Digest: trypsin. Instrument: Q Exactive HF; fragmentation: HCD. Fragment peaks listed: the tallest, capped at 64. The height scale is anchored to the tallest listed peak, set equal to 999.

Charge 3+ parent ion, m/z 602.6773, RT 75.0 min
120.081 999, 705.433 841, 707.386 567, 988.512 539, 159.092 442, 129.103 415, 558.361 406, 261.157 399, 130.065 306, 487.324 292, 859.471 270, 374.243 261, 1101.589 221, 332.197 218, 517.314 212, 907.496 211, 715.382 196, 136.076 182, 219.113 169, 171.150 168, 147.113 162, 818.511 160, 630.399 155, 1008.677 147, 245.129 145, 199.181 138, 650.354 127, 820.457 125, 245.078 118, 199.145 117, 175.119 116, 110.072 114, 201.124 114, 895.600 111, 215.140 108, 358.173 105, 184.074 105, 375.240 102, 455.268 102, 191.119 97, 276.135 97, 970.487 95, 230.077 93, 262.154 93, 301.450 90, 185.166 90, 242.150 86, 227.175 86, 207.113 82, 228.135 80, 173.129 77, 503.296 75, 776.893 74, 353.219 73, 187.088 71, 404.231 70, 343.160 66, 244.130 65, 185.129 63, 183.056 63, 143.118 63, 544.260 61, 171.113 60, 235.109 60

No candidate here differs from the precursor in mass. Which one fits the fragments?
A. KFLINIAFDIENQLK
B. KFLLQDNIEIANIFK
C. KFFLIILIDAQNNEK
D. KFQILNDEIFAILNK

D - KFQILNDEIFAILNK. b and y ions that find a matching peak: 1 for A, 7 for B, 1 for C and 14 for D.

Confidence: 0.99
Fragment annotation:
120.081,Imm-F
705.433,y6+
988.512,b8+
129.103,y1-H2O+
558.361,y5+
261.157,y2+
487.324,y4+
859.471,b7+
374.243,y3+
1101.589,b9+
332.197,int IFA
517.314,b4+
219.113,int FA
147.113,y1+
818.511,y7+
630.399,b5+
199.181,int IL-CO
245.078,int DE
191.119,int FA-CO
276.135,int FQ
230.077,int ND
242.150,int QI
227.175,int IL
228.135,int LN
353.219,y6++
404.231,b3+
343.160,int LND
244.130,y2-NH3+
185.129,int AI